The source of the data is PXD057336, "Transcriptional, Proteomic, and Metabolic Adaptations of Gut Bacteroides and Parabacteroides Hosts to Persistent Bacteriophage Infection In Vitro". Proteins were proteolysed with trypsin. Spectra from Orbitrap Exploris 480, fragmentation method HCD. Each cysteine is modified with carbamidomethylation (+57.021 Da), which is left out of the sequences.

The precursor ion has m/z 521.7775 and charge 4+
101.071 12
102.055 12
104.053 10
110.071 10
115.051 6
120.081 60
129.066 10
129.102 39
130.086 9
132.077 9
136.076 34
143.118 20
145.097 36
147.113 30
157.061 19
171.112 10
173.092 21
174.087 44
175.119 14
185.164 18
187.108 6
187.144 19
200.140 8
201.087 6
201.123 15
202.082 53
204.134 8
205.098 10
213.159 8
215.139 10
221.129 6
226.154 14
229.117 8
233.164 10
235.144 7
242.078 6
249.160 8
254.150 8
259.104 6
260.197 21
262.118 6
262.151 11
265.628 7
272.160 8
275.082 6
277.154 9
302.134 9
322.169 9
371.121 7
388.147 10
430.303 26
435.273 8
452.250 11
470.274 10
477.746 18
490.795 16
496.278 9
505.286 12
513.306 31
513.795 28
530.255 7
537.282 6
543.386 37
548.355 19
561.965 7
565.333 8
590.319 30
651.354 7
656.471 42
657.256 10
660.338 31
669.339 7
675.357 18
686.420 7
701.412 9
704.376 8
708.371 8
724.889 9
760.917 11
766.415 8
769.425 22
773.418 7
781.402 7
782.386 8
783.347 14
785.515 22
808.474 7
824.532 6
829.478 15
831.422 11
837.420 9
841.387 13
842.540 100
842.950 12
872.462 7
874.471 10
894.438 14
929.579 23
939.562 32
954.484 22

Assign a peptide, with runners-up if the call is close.
TAEVYLIDPKPVDIHSMR
Assignment confidence: 0.99

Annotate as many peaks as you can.
175.119 [y1+], 530.255 [y4+], 265.628 [y4++], 322.169 [y5++], 954.484 [y8+], 477.746 [y8++], 590.319 [y10++], 704.376 [y12++], 760.917 [y13++], 561.965 [y14+++], 173.092 [b2+], 302.134 [b3+], 145.097 [a2+], 102.055 [imm E], 104.053 [imm M], 110.071 [imm H], 136.076 [imm Y]
Likely co-fragmented peptide: NSGEILGIIK/2 at m/z 522.31, with 147.113 [y1+], 202.082 [b2+], 259.104 [b3+], 260.197 [y2+], 388.147 [b4+], 430.303 [y4+], 543.386 [y5+], 656.471 [y6+], 785.515 [y7+], 842.540 [y8+]